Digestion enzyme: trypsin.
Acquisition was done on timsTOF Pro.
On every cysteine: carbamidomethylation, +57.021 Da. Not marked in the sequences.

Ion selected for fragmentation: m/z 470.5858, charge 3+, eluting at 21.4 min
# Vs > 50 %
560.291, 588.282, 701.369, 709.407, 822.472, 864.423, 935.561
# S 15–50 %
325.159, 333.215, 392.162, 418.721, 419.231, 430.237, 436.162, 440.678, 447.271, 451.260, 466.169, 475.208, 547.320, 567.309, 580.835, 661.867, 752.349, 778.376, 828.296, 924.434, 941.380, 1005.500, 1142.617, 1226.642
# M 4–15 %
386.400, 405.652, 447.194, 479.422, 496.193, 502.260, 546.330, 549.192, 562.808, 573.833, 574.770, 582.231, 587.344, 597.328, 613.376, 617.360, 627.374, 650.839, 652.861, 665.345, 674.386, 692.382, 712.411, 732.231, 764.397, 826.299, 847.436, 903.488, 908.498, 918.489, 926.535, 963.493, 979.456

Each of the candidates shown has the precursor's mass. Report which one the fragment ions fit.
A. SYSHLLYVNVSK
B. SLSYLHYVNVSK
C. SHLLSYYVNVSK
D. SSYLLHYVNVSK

A, sequence SYSHLLYVNVSK. Tally of matched b and y ions: 9 for A, 6 for B, 7 for C and 6 for D.

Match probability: 0.99
Assignments: 333.22 y3 | 430.24 y4-17 | 546.33 y5 | 588.28 b5 | 652.86 y11-18(2+) | 661.87 y11(2+) | 701.37 b6 | 822.47 y7 | 864.42 b7 | 935.56 y8 | 963.49 b8 | 1142.62 y10-17